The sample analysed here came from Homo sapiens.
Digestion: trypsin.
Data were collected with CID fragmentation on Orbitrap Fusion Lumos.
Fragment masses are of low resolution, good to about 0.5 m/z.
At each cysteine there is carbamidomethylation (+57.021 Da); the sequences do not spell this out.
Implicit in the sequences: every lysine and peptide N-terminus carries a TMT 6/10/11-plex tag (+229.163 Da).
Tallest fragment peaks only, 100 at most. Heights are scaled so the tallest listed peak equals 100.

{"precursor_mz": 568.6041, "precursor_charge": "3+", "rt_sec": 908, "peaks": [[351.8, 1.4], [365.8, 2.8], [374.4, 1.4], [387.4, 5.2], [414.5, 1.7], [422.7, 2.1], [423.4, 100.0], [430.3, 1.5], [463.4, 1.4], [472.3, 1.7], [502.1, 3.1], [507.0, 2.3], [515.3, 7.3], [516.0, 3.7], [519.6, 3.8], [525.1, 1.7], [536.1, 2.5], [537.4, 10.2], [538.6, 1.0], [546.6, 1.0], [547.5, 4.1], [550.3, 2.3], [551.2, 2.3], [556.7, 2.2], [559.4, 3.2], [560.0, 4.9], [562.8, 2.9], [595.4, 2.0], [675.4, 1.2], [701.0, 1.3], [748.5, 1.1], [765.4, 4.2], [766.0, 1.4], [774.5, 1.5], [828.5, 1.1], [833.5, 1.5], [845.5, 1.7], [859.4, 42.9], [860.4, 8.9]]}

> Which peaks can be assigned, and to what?
859.4	y_7
365.8	b_4 2+
423.4	b_5 2+
765.4	b_11 2+
562.8	prec-H2O 3+
860.4	y_7 M+1

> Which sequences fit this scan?
  RQSEDPSCPNER (very high, 98%)

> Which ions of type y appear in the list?
y7.

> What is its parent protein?
Anoctamin-6 (ANO6, Q4KMQ2), residues 254 to 265.

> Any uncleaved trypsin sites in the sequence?
1, on the C-terminal side of R1.

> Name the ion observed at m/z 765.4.
That peak, m/z 765.4, is b_11 2+: the first 11 residues (RQSEDPSCPNE), charge 2+.